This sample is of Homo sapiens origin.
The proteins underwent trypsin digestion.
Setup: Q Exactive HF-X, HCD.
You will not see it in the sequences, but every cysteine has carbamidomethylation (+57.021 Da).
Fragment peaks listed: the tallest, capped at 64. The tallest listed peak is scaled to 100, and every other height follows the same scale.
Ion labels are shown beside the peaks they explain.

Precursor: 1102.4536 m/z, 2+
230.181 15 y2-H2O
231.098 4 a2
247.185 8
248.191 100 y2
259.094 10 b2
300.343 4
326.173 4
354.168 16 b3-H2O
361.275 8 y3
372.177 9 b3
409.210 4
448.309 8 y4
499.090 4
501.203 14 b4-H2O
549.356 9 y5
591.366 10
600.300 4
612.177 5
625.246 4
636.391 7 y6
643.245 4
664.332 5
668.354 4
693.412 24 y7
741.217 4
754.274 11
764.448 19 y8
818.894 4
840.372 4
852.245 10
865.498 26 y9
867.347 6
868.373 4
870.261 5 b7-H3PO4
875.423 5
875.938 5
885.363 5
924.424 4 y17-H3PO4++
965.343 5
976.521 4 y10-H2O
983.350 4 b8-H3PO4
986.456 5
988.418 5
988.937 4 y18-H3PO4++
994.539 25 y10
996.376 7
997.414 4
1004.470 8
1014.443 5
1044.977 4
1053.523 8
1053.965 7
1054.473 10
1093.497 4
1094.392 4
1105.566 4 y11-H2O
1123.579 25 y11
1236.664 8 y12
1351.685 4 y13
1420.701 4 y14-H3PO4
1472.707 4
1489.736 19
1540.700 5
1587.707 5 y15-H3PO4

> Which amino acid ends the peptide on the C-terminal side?
K, lysine.

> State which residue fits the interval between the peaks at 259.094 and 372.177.
The separation is 113.083, consistent with leucine or isoleucine (L/I) at residue mass 113.084.

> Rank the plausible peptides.
EELM[+15.9949]S[+79.9663]S[+79.9663]DLEETAGSTSIPK[+4.0251] (prob. 99%)

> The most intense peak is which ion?
m/z 248.191 is labelled y2, which refers to the last 2 residues (PK), charge 1+.

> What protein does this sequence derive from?
Nucleolar protein 56 (NOP56, O00567), residues 515 to 533.

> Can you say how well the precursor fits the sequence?
Theoretical m/z 1102.4488; mass error +4.4 ppm.

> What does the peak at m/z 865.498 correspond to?
mz=865.498; ion=y9; description=the last 9 residues (TAGSTSIPK), charge 1+